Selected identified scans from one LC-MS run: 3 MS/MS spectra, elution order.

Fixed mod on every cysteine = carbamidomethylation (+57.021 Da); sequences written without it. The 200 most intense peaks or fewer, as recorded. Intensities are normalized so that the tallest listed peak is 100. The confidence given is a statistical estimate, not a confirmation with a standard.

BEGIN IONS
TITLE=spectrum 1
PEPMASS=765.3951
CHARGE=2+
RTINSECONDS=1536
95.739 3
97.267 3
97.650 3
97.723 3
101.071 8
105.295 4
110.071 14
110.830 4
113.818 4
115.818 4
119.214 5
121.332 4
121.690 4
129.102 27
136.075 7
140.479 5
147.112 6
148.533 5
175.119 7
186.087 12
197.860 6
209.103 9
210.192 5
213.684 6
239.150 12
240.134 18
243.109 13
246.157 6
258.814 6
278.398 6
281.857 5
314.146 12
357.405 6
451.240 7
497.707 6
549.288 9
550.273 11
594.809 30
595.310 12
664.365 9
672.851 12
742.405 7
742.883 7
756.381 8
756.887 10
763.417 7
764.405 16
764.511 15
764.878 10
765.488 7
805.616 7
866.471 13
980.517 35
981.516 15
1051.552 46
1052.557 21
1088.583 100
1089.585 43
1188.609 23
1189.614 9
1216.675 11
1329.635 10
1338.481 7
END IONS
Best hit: GQGVHANGTVLYSAR - 0.99
Calculated monoisotopic mass: 1528.7746 Da; Error: +0.7 ppm; Observed mass: 1528.776 Da; Peptide ends: one end was not made by the enzyme; Order taken from the database: G1-Q2, G8-S13
Interpreted peaks:
- 175.12: y1
- 246.16: y2
- 866.47: y8
- 980.52: y9
- 1051.55: y10
- 1188.61: y11
- 594.81: y11²⁺
- 672.85: y13²⁺
- 186.09: b2
- 243.11: b3
- 550.27: b6
- 756.89: parent-NH3²⁺
- 209.10: int HA
- 101.07: imm. Q
- 110.07: imm. H
- 136.08: imm. Y
- 595.31: y11²⁺+i
- 981.52: y9+i
- 1052.56: y10+i
- 1189.61: y11+i

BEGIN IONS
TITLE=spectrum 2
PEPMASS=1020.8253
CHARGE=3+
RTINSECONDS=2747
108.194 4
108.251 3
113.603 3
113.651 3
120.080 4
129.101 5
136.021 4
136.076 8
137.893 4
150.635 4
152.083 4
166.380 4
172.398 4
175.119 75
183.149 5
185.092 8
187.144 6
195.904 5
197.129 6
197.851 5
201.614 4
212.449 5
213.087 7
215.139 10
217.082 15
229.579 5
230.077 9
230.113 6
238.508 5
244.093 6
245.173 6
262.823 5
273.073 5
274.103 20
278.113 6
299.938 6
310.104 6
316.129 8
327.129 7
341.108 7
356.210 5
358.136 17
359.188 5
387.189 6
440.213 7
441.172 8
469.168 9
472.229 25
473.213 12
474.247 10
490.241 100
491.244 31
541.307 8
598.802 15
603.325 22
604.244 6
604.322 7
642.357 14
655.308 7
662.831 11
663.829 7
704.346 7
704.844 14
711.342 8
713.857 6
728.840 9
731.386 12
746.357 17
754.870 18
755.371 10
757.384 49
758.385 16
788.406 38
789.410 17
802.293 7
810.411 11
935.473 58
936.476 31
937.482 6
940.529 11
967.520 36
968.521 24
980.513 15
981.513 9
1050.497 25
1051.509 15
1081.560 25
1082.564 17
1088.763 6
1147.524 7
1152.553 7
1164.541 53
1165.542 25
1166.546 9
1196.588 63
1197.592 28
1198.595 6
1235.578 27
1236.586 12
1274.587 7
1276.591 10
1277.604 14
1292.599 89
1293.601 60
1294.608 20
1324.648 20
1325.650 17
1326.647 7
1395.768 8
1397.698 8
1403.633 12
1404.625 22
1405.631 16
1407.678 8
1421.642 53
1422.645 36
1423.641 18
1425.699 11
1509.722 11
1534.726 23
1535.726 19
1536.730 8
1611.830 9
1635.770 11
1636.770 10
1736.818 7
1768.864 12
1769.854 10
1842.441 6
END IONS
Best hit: TDGLVRDPINDQTTLEGANDFGQLPW[Dioxidation]R - 0.90
Calculated monoisotopic mass: 3059.4585 Da; Error: -1.4 ppm; Observed mass: 3059.454 Da; Order taken from the database: T1-D2, V5-R6, P8-I9, P25-W26
Interpreted peaks:
- 175.12: y1
- 490.24: y3
- 603.33: y4
- 731.39: y5
- 788.41: y6
- 935.47: y7
- 1050.50: y8
- 1164.54: y9
- 1235.58: y10
- 1292.60: y11
- 1421.64: y12
- 1534.73: y13
- 1635.77: y14
- 1736.82: y15
- 1152.55: y20²⁺
- 217.08: b2
- 274.10: b3
- 387.19: b4
- 642.36: b6
- 757.38: b7
- 967.52: b9
- 1081.56: b10
- 1196.59: b11
- 598.80: b11²⁺
- 1324.65: b12
- 662.83: b12²⁺
- 1425.70: b13
- 1768.86: b16
- 472.23: y3-H2O
- 473.21: y3-NH3
- 1147.52: y9-NH3
- 1274.59: y11-H2O
- 1403.63: y12-H2O
- 1404.63: y12-NH3
- 1407.68: b13-H2O
- 704.35: b13-H2O²⁺
- 704.84: b13-NH3²⁺
- 1509.72: b14-NH3
- 754.87: b14-H2O²⁺
- 1277.60: b24-NH3²⁺
- 1397.70: a13
- 185.09: int DP-CO
- 187.14: int TL-CO
- 197.13: int TL-H2O
- 213.09: int DP
- 215.14: int TL
- 230.08: int ND
- 230.11: int QT
- 244.09: int DQ
- 316.13: int PW[Dioxidation]
- 358.14: int NDQ
- 440.21: int DPIN
- 120.08: imm. F
- 491.24: y3+i
- 604.32: y4+i
- 755.37: b14-H2O²⁺+i
- 758.39: b7+i
- 789.41: y6+i
- 936.48: y7+i
- 937.48: y7+2i
- 968.52: b9+i
- 1051.51: y8+i
- 1082.56: b10+i
- 1165.54: y9+i
- 1166.55: y9+2i
- 1197.59: b11+i
- 1198.60: b11+2i
- 1236.59: y10+i
- 1293.60: y11+i
- 1294.61: y11+2i
- 1325.65: b12+i
- 1326.65: b12+2i
- 1405.63: y12-NH3+i
- 1422.65: y12+i
- 1423.64: y12+2i
- 1535.73: y13+i
- 1536.73: y13+2i
- 1636.77: y14+i
- 1769.85: b16+i

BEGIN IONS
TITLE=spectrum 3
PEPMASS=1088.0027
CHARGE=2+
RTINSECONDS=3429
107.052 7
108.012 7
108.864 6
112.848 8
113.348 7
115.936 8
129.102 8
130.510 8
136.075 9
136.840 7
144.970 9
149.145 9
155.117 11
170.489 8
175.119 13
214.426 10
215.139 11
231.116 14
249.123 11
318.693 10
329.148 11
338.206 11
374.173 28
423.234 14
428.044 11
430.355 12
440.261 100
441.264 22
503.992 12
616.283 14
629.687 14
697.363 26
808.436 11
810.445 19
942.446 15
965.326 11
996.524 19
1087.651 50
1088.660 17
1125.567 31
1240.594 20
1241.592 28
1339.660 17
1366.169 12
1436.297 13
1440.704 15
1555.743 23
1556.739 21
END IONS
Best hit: VMELM[Oxidation]DTVDEWIQEPPRA - 0.95
Calculated monoisotopic mass: 2174.0024 Da; Error: -5.3 ppm; Observed mass: 2173.991 Da; Peptide ends: one end was not made by the enzyme; Order taken from the database: V1-M2, E3-M5, Q13-E14, P15-A18
Interpreted peaks:
- 440.26: y4
- 697.36: y6
- 810.45: y7
- 996.52: y8
- 1125.57: y9
- 1240.59: y10
- 1339.66: y11
- 1440.70: y12
- 1555.74: y13
- 231.12: b2
- 423.23: y4-NH3
- 374.17: int MEL
- 441.26: y4+i
- 1241.59: y10+i
- 1556.74: y13+i

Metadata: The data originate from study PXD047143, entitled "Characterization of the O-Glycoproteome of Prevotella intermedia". The sample material stems from Prevotella intermedia ATCC 25611 = DSM 20706. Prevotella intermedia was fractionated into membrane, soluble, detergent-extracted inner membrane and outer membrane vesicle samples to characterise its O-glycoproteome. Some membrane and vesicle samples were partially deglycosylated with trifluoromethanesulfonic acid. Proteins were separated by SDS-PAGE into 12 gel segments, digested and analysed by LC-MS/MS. Experimental condition: strain: ATCC 25611. Protein digestion was performed with trypsin. Data acquired on Orbitrap Fusion Lumos.